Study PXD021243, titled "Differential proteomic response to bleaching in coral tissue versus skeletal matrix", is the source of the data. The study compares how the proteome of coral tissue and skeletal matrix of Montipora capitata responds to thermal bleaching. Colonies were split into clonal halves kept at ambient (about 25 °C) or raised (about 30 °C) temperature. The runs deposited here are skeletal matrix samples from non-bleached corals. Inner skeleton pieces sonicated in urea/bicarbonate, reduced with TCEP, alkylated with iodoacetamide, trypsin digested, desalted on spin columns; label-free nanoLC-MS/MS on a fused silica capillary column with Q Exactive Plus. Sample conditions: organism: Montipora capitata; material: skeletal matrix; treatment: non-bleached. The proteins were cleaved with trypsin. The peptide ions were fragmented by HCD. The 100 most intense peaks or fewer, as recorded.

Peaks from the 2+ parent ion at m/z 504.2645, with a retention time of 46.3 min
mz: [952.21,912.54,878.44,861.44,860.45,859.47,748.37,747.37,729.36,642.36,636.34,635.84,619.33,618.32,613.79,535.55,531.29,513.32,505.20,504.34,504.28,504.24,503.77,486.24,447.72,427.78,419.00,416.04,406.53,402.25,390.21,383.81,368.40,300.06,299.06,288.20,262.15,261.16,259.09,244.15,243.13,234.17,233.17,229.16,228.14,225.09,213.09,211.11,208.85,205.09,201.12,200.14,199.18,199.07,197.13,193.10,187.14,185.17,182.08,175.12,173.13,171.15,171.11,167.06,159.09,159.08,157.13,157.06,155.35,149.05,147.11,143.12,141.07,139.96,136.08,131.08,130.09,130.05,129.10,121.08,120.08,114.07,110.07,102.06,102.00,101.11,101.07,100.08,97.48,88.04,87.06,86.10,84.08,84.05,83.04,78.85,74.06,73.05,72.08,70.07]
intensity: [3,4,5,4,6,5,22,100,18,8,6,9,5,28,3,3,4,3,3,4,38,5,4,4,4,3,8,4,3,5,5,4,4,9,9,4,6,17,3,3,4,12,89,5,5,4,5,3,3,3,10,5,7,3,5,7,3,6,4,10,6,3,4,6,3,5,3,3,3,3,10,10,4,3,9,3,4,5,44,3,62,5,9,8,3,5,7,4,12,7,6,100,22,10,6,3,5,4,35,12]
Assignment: FIESENIR
Estimated confidence: high
Chemical formula: C44H70N12O15; Monoisotopic mass: 1006.5084 Da; Intensity explained: 51%; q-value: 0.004; Observed mass: 1006.514 Da; Order taken from the database: none
Peaks accounted for: 84.05 -> Imm-E-H2O | 86.10 -> Imm-L/I | 87.06 -> Imm-N | 102.06 -> Imm-E | 120.08 -> Imm-F | 121.08 -> Imm-F iso1 | 175.12 -> y(1) | 200.14 -> internal NI-CO | 228.14 -> internal NI | 233.17 -> a(2) | 234.17 -> a(2) iso1 | 243.13 -> internal IE | 261.16 -> b(2) | 288.20 -> y(2) | 390.21 -> b(3) | 402.25 -> y(3) | 531.29 -> y(4) | 618.32 -> y(5) | 619.33 -> y(5) iso1 | 729.36 -> y(6)-H2O | 747.37 -> y(6) | 748.37 -> y(6) iso1 | 860.45 -> y(7)